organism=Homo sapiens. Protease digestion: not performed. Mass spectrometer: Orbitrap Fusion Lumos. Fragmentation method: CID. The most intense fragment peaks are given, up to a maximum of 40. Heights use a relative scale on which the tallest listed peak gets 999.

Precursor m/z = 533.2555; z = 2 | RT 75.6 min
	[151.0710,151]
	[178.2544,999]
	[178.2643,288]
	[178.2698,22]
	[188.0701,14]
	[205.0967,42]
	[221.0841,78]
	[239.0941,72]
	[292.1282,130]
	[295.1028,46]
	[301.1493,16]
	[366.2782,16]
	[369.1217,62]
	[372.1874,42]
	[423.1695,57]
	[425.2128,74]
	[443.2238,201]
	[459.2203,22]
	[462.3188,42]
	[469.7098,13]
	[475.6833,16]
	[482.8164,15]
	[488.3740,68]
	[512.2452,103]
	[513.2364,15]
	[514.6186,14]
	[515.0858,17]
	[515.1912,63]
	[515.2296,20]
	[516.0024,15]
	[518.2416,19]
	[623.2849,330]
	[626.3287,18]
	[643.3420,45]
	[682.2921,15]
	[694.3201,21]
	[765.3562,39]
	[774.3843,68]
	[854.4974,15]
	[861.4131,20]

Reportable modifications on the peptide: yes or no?
No modifications to list.

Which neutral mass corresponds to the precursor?
1064.496 Da, the result of (m/z minus 1.00728) times 2.

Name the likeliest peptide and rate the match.
NSVAASLMSW
Confidence: 99%

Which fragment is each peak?
ion	m/z
y1	205.0967
y2	292.1282
b3	301.1493
b4	372.1874
y3	423.1695
b5-18	425.2128
b5	443.2238
b6-18	512.2452
y4-18	518.2416
y5	623.2849
b7	643.3420
y6	694.3201
y7	765.3562
b8	774.3843
b9	861.4131

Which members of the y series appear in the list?
y1, y2, y3, y5, y6 and y7.

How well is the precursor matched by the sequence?
We calculate m/z 533.2553, so the error is +0.3 ppm.

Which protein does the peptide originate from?
Interferon alpha-inducible protein 6 (IFI6, P09912), residues 69 to 78.